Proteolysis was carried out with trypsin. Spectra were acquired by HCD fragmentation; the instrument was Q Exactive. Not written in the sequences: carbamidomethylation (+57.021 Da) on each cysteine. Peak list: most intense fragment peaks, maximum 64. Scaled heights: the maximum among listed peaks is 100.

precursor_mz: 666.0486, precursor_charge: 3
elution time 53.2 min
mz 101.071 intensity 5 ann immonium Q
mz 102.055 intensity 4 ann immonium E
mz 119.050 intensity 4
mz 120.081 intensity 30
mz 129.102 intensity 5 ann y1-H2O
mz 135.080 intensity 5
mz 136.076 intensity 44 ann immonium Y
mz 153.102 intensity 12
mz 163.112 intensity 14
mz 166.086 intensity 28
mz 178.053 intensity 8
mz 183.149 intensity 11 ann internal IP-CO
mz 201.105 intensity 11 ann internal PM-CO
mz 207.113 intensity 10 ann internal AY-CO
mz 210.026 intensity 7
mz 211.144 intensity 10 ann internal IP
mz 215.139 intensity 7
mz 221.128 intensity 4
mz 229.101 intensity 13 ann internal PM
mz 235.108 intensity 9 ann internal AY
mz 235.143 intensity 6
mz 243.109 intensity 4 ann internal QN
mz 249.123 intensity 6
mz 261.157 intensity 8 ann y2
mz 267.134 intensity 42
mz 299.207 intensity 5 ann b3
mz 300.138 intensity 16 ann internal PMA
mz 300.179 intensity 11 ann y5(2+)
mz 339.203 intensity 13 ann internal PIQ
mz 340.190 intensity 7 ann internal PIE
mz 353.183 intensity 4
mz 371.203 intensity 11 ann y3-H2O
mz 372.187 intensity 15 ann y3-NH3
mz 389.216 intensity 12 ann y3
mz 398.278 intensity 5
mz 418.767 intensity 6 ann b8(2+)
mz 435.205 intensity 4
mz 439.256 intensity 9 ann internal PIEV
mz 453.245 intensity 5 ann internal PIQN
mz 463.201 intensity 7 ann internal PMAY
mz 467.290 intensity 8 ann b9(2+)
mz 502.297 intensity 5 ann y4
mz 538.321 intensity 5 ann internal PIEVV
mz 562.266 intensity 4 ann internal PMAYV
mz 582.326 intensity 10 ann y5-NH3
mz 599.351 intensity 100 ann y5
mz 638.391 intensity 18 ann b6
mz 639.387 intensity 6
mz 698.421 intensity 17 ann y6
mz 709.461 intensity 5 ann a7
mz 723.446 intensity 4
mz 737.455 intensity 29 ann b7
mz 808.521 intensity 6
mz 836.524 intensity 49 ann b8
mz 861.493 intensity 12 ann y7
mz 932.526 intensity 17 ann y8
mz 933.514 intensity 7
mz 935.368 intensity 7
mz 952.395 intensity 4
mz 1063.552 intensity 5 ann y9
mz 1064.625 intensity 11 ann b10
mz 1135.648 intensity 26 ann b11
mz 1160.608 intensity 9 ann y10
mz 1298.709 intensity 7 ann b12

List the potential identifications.
KGIPIEVVPMAYVPIQNK
Certainty: 0.99
Alternative assignments: none found

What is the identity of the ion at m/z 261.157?
m/z 261.157 represents y2, namely the last 2 residues (NK), charge 1+.

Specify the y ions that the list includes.
y2, y3, y4, y5, y6, y7, y8, y9 and y10.

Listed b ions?
b3, b6, b7, b8, b9, b10, b11 and b12.